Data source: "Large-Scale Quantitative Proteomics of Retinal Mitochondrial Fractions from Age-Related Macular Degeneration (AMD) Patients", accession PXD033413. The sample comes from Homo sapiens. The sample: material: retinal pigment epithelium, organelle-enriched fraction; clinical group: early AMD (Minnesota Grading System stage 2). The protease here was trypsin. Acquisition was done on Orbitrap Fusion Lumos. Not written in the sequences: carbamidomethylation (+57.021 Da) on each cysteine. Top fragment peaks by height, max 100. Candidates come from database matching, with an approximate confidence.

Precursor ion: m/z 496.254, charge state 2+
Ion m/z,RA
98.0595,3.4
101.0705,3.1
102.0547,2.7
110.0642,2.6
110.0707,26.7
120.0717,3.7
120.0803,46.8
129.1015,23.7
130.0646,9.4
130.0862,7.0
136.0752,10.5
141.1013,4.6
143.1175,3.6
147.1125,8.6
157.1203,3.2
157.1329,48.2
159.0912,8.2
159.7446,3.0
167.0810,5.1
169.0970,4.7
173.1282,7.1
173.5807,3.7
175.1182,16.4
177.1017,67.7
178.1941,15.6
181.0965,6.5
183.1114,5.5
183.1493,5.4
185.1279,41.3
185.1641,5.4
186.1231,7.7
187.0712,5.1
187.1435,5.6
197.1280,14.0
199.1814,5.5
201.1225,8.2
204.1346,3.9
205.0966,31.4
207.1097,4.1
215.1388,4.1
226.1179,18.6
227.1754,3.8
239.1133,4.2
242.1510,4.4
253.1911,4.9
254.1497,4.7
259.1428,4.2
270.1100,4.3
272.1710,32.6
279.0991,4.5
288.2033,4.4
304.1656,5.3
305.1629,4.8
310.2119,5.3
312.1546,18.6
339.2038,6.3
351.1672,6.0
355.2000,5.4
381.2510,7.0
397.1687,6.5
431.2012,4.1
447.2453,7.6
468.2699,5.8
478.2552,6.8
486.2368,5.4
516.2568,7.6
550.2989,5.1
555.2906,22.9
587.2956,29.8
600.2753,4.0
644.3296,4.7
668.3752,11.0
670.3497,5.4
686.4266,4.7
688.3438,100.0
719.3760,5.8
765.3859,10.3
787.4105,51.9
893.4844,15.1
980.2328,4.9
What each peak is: 175.1182 = y1+, 288.2033 = y2+, 516.2568 = y4+, 587.2956 = y5+, 688.3438 = y6+, 787.4105 = y7+, 205.0966 = b2+, 304.1656 = b3+, 177.1017 = a2+, 270.1100 = internal-TAD(-h2o), 120.0803 = immonium F
Putative IDs:
* GFVTAD(-h2o)MIR (fairly confident)
Modifications: dehydration on D6
Protein's organism: Homo sapiens
Precursor neutral mass: 990.493 Da
Order not fixed by the main ion series: G1-F2, D6-M7